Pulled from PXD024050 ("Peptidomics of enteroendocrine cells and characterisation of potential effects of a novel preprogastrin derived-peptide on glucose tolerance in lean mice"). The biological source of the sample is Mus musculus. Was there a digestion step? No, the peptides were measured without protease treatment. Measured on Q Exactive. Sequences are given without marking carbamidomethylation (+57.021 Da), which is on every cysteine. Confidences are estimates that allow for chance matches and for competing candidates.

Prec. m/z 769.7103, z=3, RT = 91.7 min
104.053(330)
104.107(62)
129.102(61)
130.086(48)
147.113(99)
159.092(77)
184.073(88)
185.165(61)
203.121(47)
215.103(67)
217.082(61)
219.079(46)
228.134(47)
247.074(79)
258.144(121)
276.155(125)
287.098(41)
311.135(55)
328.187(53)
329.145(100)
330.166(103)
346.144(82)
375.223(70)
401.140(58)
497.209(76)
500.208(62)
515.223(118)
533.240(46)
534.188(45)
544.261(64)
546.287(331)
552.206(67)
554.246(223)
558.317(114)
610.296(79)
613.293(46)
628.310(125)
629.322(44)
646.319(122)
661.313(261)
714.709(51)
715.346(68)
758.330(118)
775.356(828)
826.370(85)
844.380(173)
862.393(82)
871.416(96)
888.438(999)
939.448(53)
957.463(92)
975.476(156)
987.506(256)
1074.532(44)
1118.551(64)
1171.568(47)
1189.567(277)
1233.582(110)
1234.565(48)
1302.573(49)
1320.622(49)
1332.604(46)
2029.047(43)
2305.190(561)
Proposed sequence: SGTTWLSEIVDMVLNDGNVEK
Confidence: secure, 99%
Precursor error: -0.4 ppm; Matched intensity: 74%; Bond coverage: 14 of 20; From protein: Sulfotransferase 1B1 (Sult1b1, Q9QWG7); Residues: 49-69; Order not shown by the fragments: S1-W5, S7-E8, G17-N18
Fragment matches:
104.053  imm M
129.102  y1-H2O
130.086  y1-NH3
147.113  y1
159.092  imm W
215.103  int(VD)
217.082  int(SE)
219.079  int(DM-CO)
228.134  int(LN)
247.074  int(DM)
258.144  y2-H2O
276.155  y2
287.098  int(NDG)
328.187  int(IVD)
329.145  b4-H2O
330.166  int(LSE)
346.144  int(VDM)
375.223  y3
401.140  int(NDGN)
515.223  b5-H2O
533.240  b5
546.287  y5
628.310  b6-H2O
646.319  b6
661.313  y6
715.346  b7-H2O
758.330  y7-NH3
775.356  y7
844.380  b8-H2O
862.393  b8
871.416  y8-NH3
888.438  y8
957.463  b9-H2O
975.476  b9
987.506  y9
1118.551  y10
1171.568  b11-H2O
1189.567  b11
1233.582  y11
1320.622  b12